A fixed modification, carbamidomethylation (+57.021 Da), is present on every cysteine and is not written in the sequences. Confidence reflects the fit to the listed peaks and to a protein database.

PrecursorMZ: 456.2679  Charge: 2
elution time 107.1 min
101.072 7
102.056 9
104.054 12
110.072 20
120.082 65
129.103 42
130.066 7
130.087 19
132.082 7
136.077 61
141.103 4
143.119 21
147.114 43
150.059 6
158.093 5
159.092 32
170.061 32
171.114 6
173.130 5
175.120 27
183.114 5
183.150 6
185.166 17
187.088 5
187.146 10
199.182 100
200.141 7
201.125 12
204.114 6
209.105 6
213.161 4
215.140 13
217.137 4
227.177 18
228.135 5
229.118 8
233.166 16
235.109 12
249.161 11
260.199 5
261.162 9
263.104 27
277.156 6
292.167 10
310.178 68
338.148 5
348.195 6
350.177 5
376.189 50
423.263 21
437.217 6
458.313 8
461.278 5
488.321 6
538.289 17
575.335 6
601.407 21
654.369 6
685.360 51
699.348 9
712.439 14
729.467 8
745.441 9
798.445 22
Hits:
- LLFDIYK, confident, 99%
Modifications: none | Calculated mass: 910.5164 Da | Error: +5.3 ppm | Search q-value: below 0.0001 | Stretches of unproven order: none
Ion assignments: a2+ = 199.18, y2+ = 310.18, imm F = 120.08, imm Y = 136.08, y5+ = 685.36, internal-LFD = 376.19, y1+ = 147.11, y1-H2O+ = 129.10, internal-FD = 263.10, y6+ = 798.45, y3+ = 423.26, y1-NH3+ = 130.09, b2+ = 227.18, y4+ = 538.29, internal-LF-CO = 233.17, internal-FD-CO = 235.11, internal-DI-CO = 201.13, internal-IY-CO = 249.16, y2-H2O+ = 292.17, internal-LF = 261.16, internal-DI = 229.12, internal-IY = 277.16

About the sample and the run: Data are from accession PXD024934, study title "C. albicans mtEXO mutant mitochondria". The sample was sourced from Candida albicans. Experimental condition: material: isolated mitochondria; extract: FASP trypsin digest. Protease: trypsin. Fragmentation was carried out by HCD, with LTQ Orbitrap Elite as the instrument.